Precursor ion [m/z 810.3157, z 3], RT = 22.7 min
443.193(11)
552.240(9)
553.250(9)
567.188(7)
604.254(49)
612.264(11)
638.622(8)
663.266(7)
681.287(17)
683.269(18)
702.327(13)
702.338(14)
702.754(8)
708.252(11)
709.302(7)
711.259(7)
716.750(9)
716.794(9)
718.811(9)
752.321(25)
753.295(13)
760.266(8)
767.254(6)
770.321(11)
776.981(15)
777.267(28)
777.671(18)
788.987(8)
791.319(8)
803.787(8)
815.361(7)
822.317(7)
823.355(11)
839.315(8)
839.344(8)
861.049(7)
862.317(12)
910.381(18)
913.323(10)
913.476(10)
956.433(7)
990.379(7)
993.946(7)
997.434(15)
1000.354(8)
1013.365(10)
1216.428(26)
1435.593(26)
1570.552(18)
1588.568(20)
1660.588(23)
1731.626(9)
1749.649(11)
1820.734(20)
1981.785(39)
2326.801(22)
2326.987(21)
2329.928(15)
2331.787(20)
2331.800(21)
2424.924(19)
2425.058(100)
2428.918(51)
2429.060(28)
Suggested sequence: S(ph)RENSVC(cam)SDTSESSAAEFDDR
Confidence in the match: more likely than not
Not ruled out: SRENS(ph)VC(cam)SDTSESSAAEFDDR, less likely
Too few site-determining ions to place the modification firmly.
From protein: Unconventional prefoldin RPB5 interactor 1 (URI1, O94763) | Neutral mass: 2427.925 Da
Peak assignments for the leading candidate: 552.24 [y4], 567.19 [b4], 663.27 [y5-H2O], 681.29 [y5], 708.25 [b12-NH3²⁺], 716.75 [b12²⁺], 752.32 [y6], 753.30 [b6], 760.27 [b13²⁺], 803.79 [b14²⁺], 815.36 [b7-H3PO4], 823.36 [y7], 839.32 [b15²⁺], 910.38 [y8], 913.32 [b7], 997.43 [y9], 1000.35 [b8], 1216.43 [b10], 1588.57 [b14-H2O], 1660.59 [b15-NH3], 1731.63 [b16-NH3], 2428.92 [precursor]

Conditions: Source organism: Homo sapiens. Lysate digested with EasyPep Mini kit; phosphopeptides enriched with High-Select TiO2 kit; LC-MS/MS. Sample details: strain: HEK293T; material: cell lysate; extract: TiO2 phosphopeptide enrichment. The protease used was trypsin.